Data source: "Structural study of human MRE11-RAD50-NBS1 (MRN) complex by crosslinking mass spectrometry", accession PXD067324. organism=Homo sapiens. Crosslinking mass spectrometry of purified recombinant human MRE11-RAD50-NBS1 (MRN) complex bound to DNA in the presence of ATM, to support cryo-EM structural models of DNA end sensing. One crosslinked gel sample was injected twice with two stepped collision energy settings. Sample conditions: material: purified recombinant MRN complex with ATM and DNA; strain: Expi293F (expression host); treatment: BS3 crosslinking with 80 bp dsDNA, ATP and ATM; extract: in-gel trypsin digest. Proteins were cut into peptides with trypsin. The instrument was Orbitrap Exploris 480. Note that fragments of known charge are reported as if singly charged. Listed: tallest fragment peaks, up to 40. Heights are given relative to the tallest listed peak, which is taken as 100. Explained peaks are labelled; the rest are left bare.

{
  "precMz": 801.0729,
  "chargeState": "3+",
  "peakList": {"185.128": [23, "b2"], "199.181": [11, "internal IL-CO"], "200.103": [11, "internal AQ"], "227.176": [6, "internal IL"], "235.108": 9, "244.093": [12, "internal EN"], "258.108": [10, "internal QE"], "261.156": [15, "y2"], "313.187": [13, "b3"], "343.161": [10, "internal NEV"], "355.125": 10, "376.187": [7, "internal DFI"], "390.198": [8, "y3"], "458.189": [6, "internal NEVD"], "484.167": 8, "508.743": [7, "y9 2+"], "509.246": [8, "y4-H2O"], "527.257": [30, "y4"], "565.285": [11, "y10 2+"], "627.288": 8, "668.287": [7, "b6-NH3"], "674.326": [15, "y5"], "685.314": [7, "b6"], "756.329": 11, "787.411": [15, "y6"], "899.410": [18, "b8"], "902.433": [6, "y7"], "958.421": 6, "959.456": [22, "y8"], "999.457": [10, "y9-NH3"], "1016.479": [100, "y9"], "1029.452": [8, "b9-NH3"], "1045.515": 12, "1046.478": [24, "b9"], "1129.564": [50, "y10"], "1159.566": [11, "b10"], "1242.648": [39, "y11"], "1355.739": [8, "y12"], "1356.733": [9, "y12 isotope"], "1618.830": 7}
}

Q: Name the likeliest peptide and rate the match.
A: LAQENEVDFILLGGDLFHENK, probability 0.99